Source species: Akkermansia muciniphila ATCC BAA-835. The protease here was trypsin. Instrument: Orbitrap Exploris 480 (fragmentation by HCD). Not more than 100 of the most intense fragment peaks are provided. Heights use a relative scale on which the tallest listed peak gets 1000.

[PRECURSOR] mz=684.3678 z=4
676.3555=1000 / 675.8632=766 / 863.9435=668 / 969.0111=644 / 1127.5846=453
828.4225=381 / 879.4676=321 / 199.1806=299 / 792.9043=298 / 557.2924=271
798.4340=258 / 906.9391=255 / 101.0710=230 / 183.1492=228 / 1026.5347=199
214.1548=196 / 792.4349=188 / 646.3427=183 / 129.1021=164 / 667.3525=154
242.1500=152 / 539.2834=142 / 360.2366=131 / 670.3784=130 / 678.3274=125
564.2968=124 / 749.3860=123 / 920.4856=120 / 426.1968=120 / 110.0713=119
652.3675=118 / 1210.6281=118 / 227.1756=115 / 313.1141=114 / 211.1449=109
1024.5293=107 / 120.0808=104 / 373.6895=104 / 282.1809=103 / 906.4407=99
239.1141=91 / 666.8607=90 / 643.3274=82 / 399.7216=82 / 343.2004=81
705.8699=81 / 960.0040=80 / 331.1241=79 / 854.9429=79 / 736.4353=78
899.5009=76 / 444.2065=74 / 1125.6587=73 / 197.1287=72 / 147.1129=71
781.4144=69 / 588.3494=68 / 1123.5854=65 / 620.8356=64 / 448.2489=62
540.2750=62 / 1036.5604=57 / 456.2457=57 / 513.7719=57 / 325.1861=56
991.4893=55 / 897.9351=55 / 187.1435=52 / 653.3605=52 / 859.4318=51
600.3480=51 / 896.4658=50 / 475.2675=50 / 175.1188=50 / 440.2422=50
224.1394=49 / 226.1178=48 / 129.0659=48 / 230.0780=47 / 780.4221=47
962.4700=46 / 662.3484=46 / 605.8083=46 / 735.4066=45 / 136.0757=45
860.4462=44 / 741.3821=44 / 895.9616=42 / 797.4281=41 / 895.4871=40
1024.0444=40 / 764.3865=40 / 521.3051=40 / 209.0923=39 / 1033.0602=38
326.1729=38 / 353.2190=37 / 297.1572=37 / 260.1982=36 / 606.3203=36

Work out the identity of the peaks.
147.1129 (y1+) | 260.1982 (y2+) | 521.3051 (y4+) | 736.4353 (y6+) | 899.5009 (y7+) | 1036.5604 (y8+) | 1123.5854 (y9+) | 1210.6281 (y10+) | 605.8083 (y10++) | 662.3484 (y11++) | 705.8699 (y12++) | 749.3860 (y13++) | 792.9043 (y14++) | 828.4225 (y15++) | 863.9435 (y16++) | 920.4856 (y17++) | 969.0111 (y18++) | 646.3427 (y18+++) | 227.1756 (b2+) | 456.2457 (b4+) | 557.2924 (b5+) | 670.3784 (b6+) | 798.4340 (b7+) | 895.4871 (b8+) | 129.1021 (y1-H2O+) | 854.9429 (y16-H2O++) | 960.0040 (y18-H2O++) | 1024.0444 (y19-H2O++) | 1024.5293 (y19-NH3++) | 539.2834 (b5-H2O+) | 652.3675 (b6-H2O+) | 780.4221 (b7-H2O+) | 781.4144 (b7-NH3+) | 991.4893 (b19-NH3++) | 199.1806 (a2+) | 183.1492 (PL-CO internal) | 211.1449 (PL internal) | 214.1548 (IQ-CO internal) | 226.1178 (QP internal) | 230.0780 (ND internal) | 242.1500 (IQ internal) | 282.1809 (PLA internal) | 313.1141 (NDT-H2O internal) | 325.1861 (TIQ-H2O internal) | 331.1241 (NDT internal) | 343.2004 (TIQ internal) | 353.2190 (PLAA internal) | 444.2065 (INDT internal) | 101.0710 (imm(Q)) | 110.0713 (imm(H)) | 120.0808 (imm(F)) | 136.0757 (imm(Y))

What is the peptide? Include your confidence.
LINDTIQPLAASSSLSSHYSKNFLK - 99%

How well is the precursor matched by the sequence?
Theoretical m/z = 684.3657, thus error = +3.1 ppm.